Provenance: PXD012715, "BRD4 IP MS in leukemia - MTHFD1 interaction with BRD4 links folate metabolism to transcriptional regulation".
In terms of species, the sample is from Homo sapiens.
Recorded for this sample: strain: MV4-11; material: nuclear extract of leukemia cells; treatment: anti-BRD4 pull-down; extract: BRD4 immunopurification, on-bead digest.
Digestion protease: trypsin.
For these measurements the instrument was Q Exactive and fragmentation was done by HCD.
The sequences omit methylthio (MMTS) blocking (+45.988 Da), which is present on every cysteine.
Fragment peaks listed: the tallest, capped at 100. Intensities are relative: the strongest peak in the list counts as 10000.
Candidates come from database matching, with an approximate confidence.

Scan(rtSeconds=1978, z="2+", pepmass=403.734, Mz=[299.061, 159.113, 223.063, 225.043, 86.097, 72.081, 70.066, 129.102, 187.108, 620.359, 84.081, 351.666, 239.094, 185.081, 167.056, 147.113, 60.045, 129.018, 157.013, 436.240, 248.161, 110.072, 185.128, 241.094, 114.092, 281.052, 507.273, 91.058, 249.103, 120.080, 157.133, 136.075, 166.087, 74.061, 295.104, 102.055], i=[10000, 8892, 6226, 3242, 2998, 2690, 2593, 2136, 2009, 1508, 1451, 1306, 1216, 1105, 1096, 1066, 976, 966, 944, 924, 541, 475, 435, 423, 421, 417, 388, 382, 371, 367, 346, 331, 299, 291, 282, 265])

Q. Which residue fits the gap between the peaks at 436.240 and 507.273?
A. Difference 71.033, in line with alanine (A) (residue mass 71.037).

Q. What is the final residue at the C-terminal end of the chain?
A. K, that is, lysine.

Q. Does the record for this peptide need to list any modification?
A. No modification to report.

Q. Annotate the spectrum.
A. 147.113 y1 | 248.161 y2 | 436.240 y4 | 507.273 y5 | 620.359 y6 | 187.108 b2 | 129.102 y1-H2O | 60.045 a1 | 159.113 a2 | 72.081 imm(V) | 74.061 imm(T) | 84.081 imm(K-NH3) | 86.097 imm(L/I)

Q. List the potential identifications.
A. SVLASTTK
Match confidence: 99%
Other candidates: nothing close

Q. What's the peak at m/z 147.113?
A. The ion y1 gives the peak at m/z 147.113; it corresponds to the last residue (K), charge 1+.

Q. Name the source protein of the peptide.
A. Mitotic deacetylase-associated SANT domain protein (MIDEAS, Q6PJG2), residues 494 to 501.

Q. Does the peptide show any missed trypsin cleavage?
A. The peptide contains none.